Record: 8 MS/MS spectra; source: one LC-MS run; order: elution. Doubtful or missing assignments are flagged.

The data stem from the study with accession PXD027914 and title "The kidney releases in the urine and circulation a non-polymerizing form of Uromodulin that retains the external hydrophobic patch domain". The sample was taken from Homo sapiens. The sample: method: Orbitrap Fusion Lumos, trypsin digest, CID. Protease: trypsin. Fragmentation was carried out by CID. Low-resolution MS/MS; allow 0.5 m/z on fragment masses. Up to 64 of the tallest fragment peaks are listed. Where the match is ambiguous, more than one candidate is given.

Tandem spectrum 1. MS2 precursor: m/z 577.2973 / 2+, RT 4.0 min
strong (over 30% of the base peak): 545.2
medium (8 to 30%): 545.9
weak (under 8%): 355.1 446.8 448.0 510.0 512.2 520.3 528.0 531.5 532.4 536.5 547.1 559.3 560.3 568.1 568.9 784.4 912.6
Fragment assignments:
* 568.1 = precursor-H2O++
Peptide: LQQTYHAHR, 80%; anything else, 20%

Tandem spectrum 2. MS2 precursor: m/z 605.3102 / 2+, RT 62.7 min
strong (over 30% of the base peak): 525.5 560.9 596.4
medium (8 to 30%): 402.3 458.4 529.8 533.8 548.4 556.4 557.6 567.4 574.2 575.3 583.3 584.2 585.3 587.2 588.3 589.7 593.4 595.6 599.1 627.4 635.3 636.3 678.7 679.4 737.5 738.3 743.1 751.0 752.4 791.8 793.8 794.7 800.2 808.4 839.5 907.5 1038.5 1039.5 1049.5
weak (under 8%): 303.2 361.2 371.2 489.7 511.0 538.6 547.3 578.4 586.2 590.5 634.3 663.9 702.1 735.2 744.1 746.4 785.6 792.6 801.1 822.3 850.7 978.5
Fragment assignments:
* 303.2 = y4
* 402.3 = y5 +V
* 627.4 = y8 +PGA
* 839.5 = y10 +PD
* 371.2 = b3 +LEQ
* 583.3 = b5 +PD
* 737.5 = b7 +PG
* 808.4 = b8 +A
* 907.5 = b9 +V
* 978.5 = b10 +A
* 1049.5 = b11 +A
* 596.4 = precursor-H2O++
Peptide: LEQPDPGAVAAAA, 99%
Elemental formula: C52H84N14O19
Taxon: Homo sapiens

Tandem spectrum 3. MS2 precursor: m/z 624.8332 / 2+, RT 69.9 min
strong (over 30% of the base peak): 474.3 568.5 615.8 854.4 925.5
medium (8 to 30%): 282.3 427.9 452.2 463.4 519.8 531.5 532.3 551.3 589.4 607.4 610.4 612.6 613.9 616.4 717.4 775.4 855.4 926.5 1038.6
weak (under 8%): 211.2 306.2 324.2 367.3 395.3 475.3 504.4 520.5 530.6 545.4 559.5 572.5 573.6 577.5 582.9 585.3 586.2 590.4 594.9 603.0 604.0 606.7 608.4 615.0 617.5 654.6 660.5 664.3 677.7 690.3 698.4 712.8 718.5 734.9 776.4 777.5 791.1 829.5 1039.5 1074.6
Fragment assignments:
* 452.2 = y3 +NYR
* 551.3 = y4 +V
* 664.3 = y5 +I
* 777.5 = y6 +L
* 568.5 = y10++
* 585.3 = b6
* 698.4 = b7 +I
* 1074.6 = b10 +VNY
* 211.2 = b2-H2O
* 615.8 = precursor-H2O++
Peptide: LDGGELIVNYR, 98%
Elemental formula: C55H89N15O18
Taxon: Homo sapiens

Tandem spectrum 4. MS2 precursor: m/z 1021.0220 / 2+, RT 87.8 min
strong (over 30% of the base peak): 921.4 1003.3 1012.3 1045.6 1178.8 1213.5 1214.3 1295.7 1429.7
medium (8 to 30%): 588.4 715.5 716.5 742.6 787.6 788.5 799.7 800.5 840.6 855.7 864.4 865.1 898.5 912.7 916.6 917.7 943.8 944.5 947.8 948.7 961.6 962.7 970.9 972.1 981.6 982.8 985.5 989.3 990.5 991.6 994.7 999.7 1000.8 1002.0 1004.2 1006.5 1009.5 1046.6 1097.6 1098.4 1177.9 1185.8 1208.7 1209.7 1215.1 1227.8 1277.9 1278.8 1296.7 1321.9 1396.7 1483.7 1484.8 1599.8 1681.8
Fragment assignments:
* 588.4 = y5
* 716.5 = y6 +K
* 787.6 = y7 +A
* 916.6 = y8 +E
* 1045.6 = y9 +E
* 1208.7 = y10 +Y
* 1295.7 = y11 +S
* 1396.7 = y12 +T
* 1483.7 = y13 +S
* 742.6 = y13++
* 921.4 = y16++ +LEN(+0.98)
* 1012.3 = precursor-H2O++
* 788.5 = y7 M+1
* 917.7 = y8 M+1
* 1046.6 = y9 M+1
* 1209.7 = y10 M+1
* 1296.7 = y11 M+1
* 1484.8 = y13 M+1
Peptide: TVLEN(+0.98)STSYEEAKNLLTK, 95%
Elemental formula: C88H145N21O34
Taxon: Homo sapiens

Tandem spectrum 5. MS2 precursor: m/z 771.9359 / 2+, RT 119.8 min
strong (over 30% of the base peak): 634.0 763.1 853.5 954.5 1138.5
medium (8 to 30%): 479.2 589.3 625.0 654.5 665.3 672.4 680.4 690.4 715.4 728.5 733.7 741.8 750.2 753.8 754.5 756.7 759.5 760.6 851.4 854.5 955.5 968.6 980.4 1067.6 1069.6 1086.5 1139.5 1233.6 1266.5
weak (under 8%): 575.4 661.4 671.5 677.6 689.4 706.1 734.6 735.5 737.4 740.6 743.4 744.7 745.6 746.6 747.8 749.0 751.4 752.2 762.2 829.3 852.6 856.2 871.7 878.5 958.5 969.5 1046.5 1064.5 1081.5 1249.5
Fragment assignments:
* 756.7 = y8
* 853.5 = y9 +P
* 954.5 = y10 +T
* 1067.6 = y11 +L
* 589.3 = b5
* 690.4 = b6 +T
* 958.5 = b10
* 672.4 = b6-H2O
* 759.5 = a7
* 763.1 = precursor-H2O++
* 854.5 = y9 M+1
* 955.5 = y10 M+1
Peptide: FSIQLTPGGGPLSLR, 90%
Elemental formula: C70H115N19O20
Taxon: Homo sapiens

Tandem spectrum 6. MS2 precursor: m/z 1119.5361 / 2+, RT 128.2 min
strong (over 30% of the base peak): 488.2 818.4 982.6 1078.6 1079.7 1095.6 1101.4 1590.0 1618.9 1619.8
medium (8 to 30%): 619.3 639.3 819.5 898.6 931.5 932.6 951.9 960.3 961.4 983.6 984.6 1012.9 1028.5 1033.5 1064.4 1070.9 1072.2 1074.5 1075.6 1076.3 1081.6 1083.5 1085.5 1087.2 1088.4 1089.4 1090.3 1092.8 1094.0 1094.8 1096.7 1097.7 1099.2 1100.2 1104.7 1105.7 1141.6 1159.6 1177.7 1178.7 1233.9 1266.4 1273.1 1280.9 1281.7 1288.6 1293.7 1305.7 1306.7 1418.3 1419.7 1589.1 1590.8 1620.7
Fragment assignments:
* 818.4 = y7
* 931.5 = y8 +I
* 1078.6 = y9 +F
* 1177.7 = y10 +V
* 1305.7 = y11 +Q
* 1618.9 = y14 +PDT
* 619.3 = b5
* 1159.6 = b10
* 1306.7 = b11 +F
* 1419.7 = b12 +I
* 488.2 = b4-H2O
* 1141.6 = b10-H2O
* 1288.6 = b11-H2O or y11-NH3
* 819.5 = y7 M+1
* 932.6 = y8 M+1
* 1079.7 = y9 M+1
* 1619.8 = y14 M+1
Peptide: EM(+15.99)NDLPDTQVFIC(+57.02)TSPLLK selected as M+1, 65%; anything else, 35%

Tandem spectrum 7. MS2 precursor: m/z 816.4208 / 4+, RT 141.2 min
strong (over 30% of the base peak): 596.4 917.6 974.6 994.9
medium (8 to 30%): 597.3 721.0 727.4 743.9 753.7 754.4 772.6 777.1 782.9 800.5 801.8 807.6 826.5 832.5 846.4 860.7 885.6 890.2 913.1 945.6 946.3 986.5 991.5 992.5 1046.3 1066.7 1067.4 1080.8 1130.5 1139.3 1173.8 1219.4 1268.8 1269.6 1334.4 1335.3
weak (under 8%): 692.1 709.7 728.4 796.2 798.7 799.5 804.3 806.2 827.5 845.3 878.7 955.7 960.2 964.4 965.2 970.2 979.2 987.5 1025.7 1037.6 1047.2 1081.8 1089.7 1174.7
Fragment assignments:
* 596.4 = y6
* 727.4 = y7 +M
* 826.5 = y8 +V
* 986.5 = y9 +C(+57.02)
* 754.4 = y14++
* 860.7 = y16++ +PN(+0.98)
* 845.3 = b8
* 772.6 = b14++
* 878.7 = b16++ +PN(+0.98)
* 1046.3 = b19++ +ATY
* 1089.7 = b20++ +S
* 1139.3 = b21++ +V
* 1219.4 = b22++ +C(+57.02)
* 1268.8 = b23++ +V
* 1334.4 = b24++ +M
* 994.9 = y18++ or y27+++
* 597.3 = y6 M+1
* 728.4 = y7 M+1
* 987.5 = y9 M+1
Peptide: LPASLAEYTVTQLRPN(+0.98)ATYSVC(+57.02)VMPLGPGR, 75%; LPASLAEYTVTQ(+0.98)LRPNATYSVC(+57.02)VMPLGPGR, 5%; anything else, 20%
These differ only in where the modification sits.
Taxon: Homo sapiens

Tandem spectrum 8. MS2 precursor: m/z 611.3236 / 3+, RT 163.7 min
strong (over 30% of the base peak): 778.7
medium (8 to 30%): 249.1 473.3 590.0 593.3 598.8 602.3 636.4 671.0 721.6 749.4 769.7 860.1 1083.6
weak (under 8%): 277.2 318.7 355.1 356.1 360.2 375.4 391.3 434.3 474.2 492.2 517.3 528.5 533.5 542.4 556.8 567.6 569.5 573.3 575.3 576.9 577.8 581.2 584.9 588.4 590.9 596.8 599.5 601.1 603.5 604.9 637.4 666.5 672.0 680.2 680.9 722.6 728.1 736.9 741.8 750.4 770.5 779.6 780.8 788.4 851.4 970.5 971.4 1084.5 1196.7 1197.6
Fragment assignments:
* 360.2 = y3 +NAR
* 473.3 = y4 +I
* 636.4 = y5 +Y
* 318.7 = y5++
* 749.4 = y6 +L
* 375.4 = y6++
* 556.8 = y9++ +D(+21.98)LL
* 671.0 = y11++ +LD
* 721.6 = y12++ +T
* 778.7 = y13++ +N
* 860.1 = y14++ +Y
* 277.2 = b2 +LY
* 970.5 = b8
* 1083.6 = b9 +L
* 542.4 = b9++
* 1196.7 = b10 +L
* 598.8 = b10++
* 736.9 = b12++ +YI
* 769.7 = y13-H2O++
* 590.0 = b10-H2O++
* 249.1 = a2
* 637.4 = y5 M+1
* 750.4 = y6 M+1
* 971.4 = b8 M+1
* 1084.5 = b9 M+1
* 1197.6 = b10 M+1
Peptide: LYNTLDDLLLYINAR and a sodium ion in place of a proton (+21.982 Da), position not fixed by the fragments, 90%
Taxon: Homo sapiens